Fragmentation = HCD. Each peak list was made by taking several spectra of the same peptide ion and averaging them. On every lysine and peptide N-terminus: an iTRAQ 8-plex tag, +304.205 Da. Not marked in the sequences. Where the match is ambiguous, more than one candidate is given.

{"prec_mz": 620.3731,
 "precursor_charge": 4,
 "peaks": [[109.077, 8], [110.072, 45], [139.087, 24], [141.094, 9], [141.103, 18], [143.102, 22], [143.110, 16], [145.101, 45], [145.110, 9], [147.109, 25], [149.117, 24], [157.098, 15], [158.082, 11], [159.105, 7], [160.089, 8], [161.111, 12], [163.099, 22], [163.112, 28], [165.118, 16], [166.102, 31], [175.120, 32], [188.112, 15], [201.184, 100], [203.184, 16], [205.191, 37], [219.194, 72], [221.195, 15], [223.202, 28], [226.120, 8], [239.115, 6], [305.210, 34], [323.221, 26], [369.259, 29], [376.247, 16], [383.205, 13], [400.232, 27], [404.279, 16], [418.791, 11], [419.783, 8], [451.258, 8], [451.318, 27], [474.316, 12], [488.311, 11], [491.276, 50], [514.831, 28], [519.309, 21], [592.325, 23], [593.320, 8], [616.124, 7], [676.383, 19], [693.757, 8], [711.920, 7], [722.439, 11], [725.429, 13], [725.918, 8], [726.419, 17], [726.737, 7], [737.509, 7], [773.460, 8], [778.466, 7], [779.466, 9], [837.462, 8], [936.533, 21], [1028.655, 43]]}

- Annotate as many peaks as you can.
  110.072 [Imm-H], 1028.655 [y6], 305.210 [cleaved tag], 175.120 [y1], 369.259 [b1++], 514.831 [y6++], 400.232 [y3], 676.383 [b6++], 383.205 [y3-NH3], 488.311 [b3++], 419.783 [b2++], 451.258 [b6+++], 693.757 [b10+++], 725.918 [b7++], 616.124 [p-NH3++++], 737.509 [b1]

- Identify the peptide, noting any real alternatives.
  KTHFDNVPVKPQR - 0.99